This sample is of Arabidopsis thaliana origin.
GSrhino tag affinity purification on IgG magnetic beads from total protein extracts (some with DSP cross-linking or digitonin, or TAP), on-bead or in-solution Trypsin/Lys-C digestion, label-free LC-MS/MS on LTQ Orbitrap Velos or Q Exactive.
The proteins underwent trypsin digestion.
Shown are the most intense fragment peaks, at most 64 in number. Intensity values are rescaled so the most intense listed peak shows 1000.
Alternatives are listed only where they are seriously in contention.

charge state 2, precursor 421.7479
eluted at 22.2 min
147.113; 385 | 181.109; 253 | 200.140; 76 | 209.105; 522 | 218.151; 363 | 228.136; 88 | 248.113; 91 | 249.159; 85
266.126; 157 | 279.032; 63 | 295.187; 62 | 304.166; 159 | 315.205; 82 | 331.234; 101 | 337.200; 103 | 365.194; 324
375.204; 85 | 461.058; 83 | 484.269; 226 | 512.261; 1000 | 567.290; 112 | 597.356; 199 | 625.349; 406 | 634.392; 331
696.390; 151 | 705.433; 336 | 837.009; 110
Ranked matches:
1) HAGVFIAK: 99%
Molecular formula: C40H63N11O9
Theoretical neutral mass: 841.4810 Da
Precursor mass error: +0.3 ppm
Matched intensity: 90%
Bonds covered: 7 of 7
Stretches of unproven order: none
Fragment annotation: b5 at 512.26 | b2 at 209.11 | b6 at 625.35 | y1 at 147.11 | y2 at 218.15 | y7 at 705.43 | y6 at 634.39 | b4 at 365.19 | a2 at 181.11 | a5 at 484.27 | a6 at 597.36 | internal GVF at 304.17 | b3 at 266.13 | b7 at 696.39 | a4 at 337.20 | y3 at 331.23 | b3-18 at 248.11 | internal AGV at 228.14 | internal AGVF at 375.20 | y2-18 at 200.14